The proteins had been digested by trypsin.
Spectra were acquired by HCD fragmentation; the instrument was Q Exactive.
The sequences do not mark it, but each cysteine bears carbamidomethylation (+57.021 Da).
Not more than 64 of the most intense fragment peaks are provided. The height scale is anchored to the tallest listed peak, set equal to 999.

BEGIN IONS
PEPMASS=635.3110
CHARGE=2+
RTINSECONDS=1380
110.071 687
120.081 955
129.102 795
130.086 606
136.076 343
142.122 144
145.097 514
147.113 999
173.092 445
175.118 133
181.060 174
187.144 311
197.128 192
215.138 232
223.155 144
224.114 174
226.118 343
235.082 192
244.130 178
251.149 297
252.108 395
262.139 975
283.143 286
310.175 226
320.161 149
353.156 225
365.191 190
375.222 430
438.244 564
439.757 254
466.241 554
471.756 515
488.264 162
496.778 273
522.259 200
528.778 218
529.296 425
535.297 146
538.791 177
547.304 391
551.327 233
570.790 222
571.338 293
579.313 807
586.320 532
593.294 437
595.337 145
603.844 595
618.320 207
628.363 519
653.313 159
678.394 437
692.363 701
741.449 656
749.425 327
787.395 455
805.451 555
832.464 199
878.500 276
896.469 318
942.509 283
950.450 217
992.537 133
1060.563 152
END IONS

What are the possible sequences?
TAFYSNPQVDK [near certain, 99%]

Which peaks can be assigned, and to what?
120.081  immonium F
129.102  y1-H2O
130.086  y1-NH3
136.076  immonium Y
145.097  a2
147.113  y1
173.092  b2
244.130  y2-H2O
262.139  y2
320.161  b3
586.320  y5
787.395  y7
950.450  y8

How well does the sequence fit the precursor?
From the calculated m/z, 635.3091, an error of +2.9 ppm follows.

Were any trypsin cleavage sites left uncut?
No missed cleavages.

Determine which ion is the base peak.
That's y1 at m/z 147.113, in other words the last residue (K), charge 1+.